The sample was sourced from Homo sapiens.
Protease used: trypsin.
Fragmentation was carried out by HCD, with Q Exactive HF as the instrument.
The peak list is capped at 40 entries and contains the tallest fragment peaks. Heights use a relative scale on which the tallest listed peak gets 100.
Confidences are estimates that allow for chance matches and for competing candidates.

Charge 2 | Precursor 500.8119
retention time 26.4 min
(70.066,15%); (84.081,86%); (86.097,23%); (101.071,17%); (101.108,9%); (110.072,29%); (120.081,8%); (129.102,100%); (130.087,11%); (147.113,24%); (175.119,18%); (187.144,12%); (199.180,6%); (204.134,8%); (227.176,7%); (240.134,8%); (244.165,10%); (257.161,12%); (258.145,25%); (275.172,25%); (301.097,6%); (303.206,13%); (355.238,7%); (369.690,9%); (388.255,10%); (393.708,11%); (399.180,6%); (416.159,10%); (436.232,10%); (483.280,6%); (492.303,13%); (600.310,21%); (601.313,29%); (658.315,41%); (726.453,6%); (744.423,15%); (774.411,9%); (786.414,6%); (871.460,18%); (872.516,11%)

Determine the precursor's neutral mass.
By the relation M = (m/z − 1.00728) × 2, M is 999.609 Da.

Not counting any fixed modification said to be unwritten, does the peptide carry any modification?
No reportable modification.

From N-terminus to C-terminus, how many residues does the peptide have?
Peptide length = 8 residues.

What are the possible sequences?
KKNELLQK
ID confidence: almost certain, 99%

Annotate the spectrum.
84.081 is K-NH3 immonium, 86.097 is L/I immonium, 101.071 is Q immonium, 101.108 is a1, 129.102 is y1-H2O, 130.087 is y1-NH3, 147.113 is y1, 257.161 is y2-H2O, 258.145 is y2-NH3, 275.172 is y2, 388.255 is y3, 492.303 is parent-NH3^2, 726.453 is b6, 744.423 is y6, 872.516 is y7

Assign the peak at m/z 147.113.
Ion y1 is the peak at m/z 147.113: the last residue (K), charge 1+.

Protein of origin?
Deoxynucleotidyltransferase terminal-interacting protein 2 (DNTTIP2, Q5QJE6), residues 599 to 606.